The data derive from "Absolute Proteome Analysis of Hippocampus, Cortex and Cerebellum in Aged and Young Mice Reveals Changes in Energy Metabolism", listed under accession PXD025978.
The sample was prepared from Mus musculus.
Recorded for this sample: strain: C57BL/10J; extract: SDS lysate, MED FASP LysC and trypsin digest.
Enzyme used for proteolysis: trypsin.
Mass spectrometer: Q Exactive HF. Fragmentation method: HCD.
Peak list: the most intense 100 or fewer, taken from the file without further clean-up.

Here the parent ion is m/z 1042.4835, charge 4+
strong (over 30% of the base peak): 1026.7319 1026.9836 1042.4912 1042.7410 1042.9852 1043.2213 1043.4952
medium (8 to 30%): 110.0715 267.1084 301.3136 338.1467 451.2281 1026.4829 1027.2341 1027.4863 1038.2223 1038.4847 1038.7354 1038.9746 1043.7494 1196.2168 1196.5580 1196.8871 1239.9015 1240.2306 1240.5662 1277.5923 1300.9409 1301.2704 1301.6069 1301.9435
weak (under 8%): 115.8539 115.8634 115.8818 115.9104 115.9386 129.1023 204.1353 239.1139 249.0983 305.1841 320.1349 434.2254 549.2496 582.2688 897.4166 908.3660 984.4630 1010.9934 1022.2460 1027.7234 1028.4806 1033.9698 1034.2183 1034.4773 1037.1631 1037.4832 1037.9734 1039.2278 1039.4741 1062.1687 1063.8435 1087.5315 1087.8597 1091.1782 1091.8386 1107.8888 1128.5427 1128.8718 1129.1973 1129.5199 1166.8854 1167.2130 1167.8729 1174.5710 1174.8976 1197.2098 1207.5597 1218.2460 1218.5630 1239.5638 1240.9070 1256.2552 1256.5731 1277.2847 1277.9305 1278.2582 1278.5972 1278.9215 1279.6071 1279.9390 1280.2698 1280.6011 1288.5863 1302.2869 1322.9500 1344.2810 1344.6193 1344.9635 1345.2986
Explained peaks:
- y2, 204.1353
- y3, 305.1841
- y4, 434.2254
- y5, 549.2496
- y8, 908.3660
- y31³⁺, 1128.5427
- y32³⁺, 1166.8854
- y34³⁺, 1239.5638
- y35³⁺, 1277.2847
- y36³⁺, 1300.9409
- b2, 267.1084
- b3, 338.1467
- b4, 451.2281
- b5, 582.2688
- b8, 897.4166
- b11, 1218.5630
- y1-H2O, 129.1023
- b2-H2O, 249.0983
- b3-H2O, 320.1349
- b10-H2O, 1037.4832
- a2, 239.1139
- precursor-CH4SO⁴⁺, 1026.4829
- precursor-NH3⁴⁺, 1038.2223
- imm(H), 110.0715
- precursor-CH4SO⁴⁺ iso1, 1026.7319
- precursor-CH4SO⁴⁺ iso2, 1026.9836
- precursor-CH4SO⁴⁺ iso3, 1027.2341
- y31³⁺ iso1, 1128.8718
- y31³⁺ iso2, 1129.1973
- y32³⁺ iso1, 1167.2130
- y34³⁺ iso1, 1239.9015
- y34³⁺ iso2, 1240.2306
- y34³⁺ iso3, 1240.5662
- y36³⁺ iso1, 1301.2704
- y36³⁺ iso2, 1301.6069
- y36³⁺ iso3, 1301.9435
Possible peptides:
1) HEALMSDLSAYGSSIQALREQAQSCRQQVAPM(ox)DDETGK	probable
Chemical formula: C170H276N52O64S3
Calculated monoisotopic mass: 4165.9103 Da
Mass error: -1.3 ppm
Cleavages seen: 13 of 37
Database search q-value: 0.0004
Protein match: Spectrin alpha chain, non-erythrocytic 1 (Sptan1, P16546)
Protein positions: 932-969
Protein's organism: Mus musculus